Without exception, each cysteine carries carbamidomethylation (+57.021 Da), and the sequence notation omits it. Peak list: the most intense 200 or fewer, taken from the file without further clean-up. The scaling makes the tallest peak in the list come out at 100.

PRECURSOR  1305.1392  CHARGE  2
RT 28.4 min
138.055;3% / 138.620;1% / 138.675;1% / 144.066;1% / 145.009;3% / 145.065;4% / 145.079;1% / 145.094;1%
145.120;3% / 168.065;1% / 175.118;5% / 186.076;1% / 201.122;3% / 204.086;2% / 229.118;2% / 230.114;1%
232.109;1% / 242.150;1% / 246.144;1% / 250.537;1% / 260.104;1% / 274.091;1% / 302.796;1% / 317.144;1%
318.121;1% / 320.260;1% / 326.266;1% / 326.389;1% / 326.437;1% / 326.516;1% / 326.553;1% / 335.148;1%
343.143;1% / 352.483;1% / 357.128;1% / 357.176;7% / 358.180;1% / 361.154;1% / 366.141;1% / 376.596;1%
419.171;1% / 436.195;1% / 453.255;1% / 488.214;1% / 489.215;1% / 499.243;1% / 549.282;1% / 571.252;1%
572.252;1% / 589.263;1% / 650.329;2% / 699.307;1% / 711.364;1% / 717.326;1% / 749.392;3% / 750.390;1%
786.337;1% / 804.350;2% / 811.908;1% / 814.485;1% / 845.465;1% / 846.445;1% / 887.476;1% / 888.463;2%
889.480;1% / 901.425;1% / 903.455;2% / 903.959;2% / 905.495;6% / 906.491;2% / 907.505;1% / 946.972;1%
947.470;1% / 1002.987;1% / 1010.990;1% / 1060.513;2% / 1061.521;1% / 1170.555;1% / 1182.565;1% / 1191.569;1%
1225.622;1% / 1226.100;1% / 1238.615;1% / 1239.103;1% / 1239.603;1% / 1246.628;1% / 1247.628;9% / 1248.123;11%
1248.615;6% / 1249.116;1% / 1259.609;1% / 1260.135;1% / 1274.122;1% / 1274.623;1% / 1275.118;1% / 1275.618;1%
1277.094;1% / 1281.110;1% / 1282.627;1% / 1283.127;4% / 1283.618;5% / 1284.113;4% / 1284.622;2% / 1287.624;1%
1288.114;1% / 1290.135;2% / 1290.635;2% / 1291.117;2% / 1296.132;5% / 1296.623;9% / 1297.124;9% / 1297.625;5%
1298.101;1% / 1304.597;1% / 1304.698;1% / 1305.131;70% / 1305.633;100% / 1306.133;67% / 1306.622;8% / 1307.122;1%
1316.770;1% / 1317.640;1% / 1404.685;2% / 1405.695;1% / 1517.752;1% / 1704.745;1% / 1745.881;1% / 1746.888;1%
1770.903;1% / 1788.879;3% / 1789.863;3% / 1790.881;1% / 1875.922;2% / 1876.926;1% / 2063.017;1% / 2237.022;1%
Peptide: DIQMTQSPSSLSASVGDRVTITCR
Confidence: 99%
Mods: only the fixed ones; Molecular formula: C105H181N33O40S2; Theoretical neutral mass: 2608.2585 Da; Error: +2.0 ppm; Matched intensity: 81%; Cleavage: one end was not made by the enzyme
Fragment assignments: 175.12 -> y1, 201.12 -> a2, 229.12 -> b2, 230.11 -> int TQ, 232.11 -> int QM-CO, 242.15 -> int IQ, 260.10 -> int QM, 317.14 -> int TQS, 318.12 -> y2-NH3, 335.15 -> y2, 343.14 -> int QMT-H2O, 357.18 -> b3, 358.18 -> b3 isotope, 361.15 -> int QMT, 419.17 -> y3-NH3, 436.20 -> y3, 488.21 -> b4, 489.22 -> b4 isotope, 549.28 -> y4, 571.25 -> b5-H2O, 572.25 -> b5-H2O isotope, 589.26 -> b5, 650.33 -> y5, 699.31 -> b6-H2O, 711.36 -> y13++, 717.33 -> b6, 749.39 -> y6, 750.39 -> y6 isotope, 786.34 -> b7-H2O, 804.35 -> b7, 887.48 -> y7-H2O, 888.46 -> y7-NH3, 901.43 -> b8, 903.46 -> y17++, 903.96 -> y17++ isotope, 905.50 -> y7, 906.49 -> y7 isotope, 946.97 -> y18++, 947.47 -> y18++ isotope, 1010.99 -> y19++, 1060.51 -> y9-NH3, 1061.52 -> y9-NH3 isotope, 1170.56 -> b11-H2O, 1182.57 -> y22-NH3++, 1238.62 -> y23-H2O++, 1246.63 -> y11-NH3, 1247.63 -> y23++, 1248.12 -> y23++ isotope, 1248.62 -> y23++ 2nd isotope, 1249.12 -> y23++ 3rd isotope, 1296.13 -> parent-H2O++, 1296.62 -> parent-NH3++, 1297.12 -> parent-NH3++ isotope, 1297.63 -> parent-NH3++ 2nd isotope, 1305.13 -> parent++, 1305.63 -> parent++ isotope, 1306.13 -> parent++ 2nd isotope, 1317.64 -> y12-NH3, 1404.69 -> y13-NH3, 1405.70 -> y13-NH3 isotope, 1517.75 -> y14-NH3, 1704.75 -> b17, 1788.88 -> y17-NH3, 1875.92 -> y18-NH3, 1876.93 -> y18-NH3 isotope

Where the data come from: The sample was sourced from Homo sapiens. Sample conditions: material: serum; clinical group: HLA-conferred type 1 diabetes risk; time: time of delivery. Proteins were cut into peptides with trypsin. The instrument in this experiment was Q Exactive HF; ions were fragmented by HCD.